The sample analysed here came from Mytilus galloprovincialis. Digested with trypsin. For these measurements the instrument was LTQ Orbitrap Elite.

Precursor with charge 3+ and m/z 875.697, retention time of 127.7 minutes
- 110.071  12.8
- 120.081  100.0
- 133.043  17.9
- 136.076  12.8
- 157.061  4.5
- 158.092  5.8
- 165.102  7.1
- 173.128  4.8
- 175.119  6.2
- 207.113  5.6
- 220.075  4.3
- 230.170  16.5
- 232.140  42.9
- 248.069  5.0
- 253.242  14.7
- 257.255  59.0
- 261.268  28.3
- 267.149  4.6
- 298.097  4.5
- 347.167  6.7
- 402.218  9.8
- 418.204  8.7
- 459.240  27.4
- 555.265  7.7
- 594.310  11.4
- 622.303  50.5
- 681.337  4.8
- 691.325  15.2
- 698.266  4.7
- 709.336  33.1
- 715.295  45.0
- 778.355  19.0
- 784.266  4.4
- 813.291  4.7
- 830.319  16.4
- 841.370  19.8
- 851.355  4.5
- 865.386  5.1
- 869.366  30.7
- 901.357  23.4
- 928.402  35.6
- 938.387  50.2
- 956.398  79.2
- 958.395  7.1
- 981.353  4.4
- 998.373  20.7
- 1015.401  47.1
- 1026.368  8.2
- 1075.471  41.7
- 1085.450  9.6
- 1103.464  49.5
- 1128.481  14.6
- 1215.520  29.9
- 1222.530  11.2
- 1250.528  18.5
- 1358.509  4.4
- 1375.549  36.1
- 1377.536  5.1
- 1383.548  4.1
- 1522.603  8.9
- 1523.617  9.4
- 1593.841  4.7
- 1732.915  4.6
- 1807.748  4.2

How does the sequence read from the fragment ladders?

Precursor (3+) at m/z 875.697: neutral mass 2624.069 Da.

y ions in order from the C-terminus, measured from water plus a proton (19.018):
y1 175.119: +156.101 = R
y2 232.140: +57.021 = G
y3 347.167: +115.027 = D
y4 418.204: +71.037 = A
y5 555.265: +137.061 = H
y6 715.295: +160.030 = C(+57.02)
y7 830.319: +115.024 = D
y8 901.357: +71.038 = A
y9 1015.401: +114.044 = N
y10 1128.481: +113.080 = L/I
y11 1215.520: +87.039 = S
y12 1375.549: +160.029 = C(+57.02)
y13 1522.603: +147.054 = F
Going from the last y ion to the whole peptide (MH+): 1102.47 = residues left unassigned

b ions: N-terminus first, starting mass one proton (1.007):
b2 402.218: +401.211 = possibly D + G, after taking off the terminal +229.16 (order not shown)
b3 459.240: +57.022 = G
b4 622.303: +163.063 = Y
b5 709.336: +87.033 = S
b6 869.366: +160.030 = C(+57.02)
b7 956.398: +87.032 = S
b8 1103.464: +147.066 = F
b9 1250.528: +147.064 = F

Partial sequence: [401.211 Da]GYSC[Carbamidomethyl]SFFC[Carbamidomethyl]SLNADC[Carbamidomethyl]HADGR. Each L may be isoleucine.

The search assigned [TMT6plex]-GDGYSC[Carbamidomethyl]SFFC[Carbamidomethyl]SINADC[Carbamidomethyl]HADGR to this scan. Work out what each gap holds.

401.211 = [TMT6plex]-GD (calculated 401.211)
The whole peptide comes to 2624.068 Da, against 2624.069 measured.

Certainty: very strong, 99%
Peak identities:
175.119 y_1
232.140 y_2
347.167 y_3
418.204 y_4
555.265 y_5
715.295 y_6
830.319 y_7
901.357 y_8
1015.401 y_9
1128.481 y_10
1215.520 y_11
1375.549 y_12
1522.603 y_13
402.218 b_2
459.240 b_3
622.303 b_4
709.336 b_5
869.366 b_6
956.398 b_7
1103.464 b_8
1250.528 b_9
158.092 y_1-NH3
698.266 y_6-NH3
813.291 y_7-NH3
998.373 y_9-NH3
1358.509 y_12-NH3
691.325 b_5-H2O
851.355 b_6-H2O
938.387 b_7-H2O
1085.450 b_8-H2O
594.310 a_4
681.337 a_5
841.370 a_6
928.402 a_7
1075.471 a_8
220.075 int SC[Carbamidomethyl]-CO
248.069 int SC[Carbamidomethyl]
298.097 int C[Carbamidomethyl]H
110.071 immonium H
120.081 immonium F
133.043 immonium C(cam)
136.076 immonium Y
230.170 intact tag
1523.617 y_13 M+1